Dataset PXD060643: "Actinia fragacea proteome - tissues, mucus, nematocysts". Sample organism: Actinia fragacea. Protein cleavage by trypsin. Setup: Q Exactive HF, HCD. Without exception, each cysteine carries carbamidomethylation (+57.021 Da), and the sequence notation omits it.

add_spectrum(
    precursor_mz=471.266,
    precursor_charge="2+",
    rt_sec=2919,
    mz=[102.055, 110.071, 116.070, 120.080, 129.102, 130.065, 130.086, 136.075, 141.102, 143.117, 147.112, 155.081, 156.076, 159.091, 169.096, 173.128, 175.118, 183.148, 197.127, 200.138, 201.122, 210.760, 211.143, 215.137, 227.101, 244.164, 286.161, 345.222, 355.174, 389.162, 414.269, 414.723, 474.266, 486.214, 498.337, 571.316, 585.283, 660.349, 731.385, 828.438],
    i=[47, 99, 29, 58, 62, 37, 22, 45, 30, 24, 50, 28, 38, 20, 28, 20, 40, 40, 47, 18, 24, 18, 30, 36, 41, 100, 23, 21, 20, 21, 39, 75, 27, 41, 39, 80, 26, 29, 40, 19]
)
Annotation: 147.112 is y1+, 244.164 is y2+, 474.266 is y4+, 660.349 is y5+, 731.385 is y6+, 828.438 is y7+, 414.723 is y7++, 211.143 is b2+, 129.102 is y1-H2O+, 130.086 is y1-NH3+, 183.148 is a2+, 355.174 is int PAW, 389.162 is int AWM, 486.214 is int PAWM, 585.283 is int PAWMV, 159.091 is immonium W
First choice: LPAWMVPK, 0.85 or IPTSADIPK, 0.15
PTMs: none
Formula: C46H72N10O9S
Monoisotopic mass: 940.5204 Da
Protein match: Aprataxin and PNK-like factor (LOC116299363, A0A6P8IDZ6)
Residues: 181-188
Neutral mass: 940.517 Da
Termini: one end was not made by the enzyme
Residues whose order the peaks leave open: M5-V6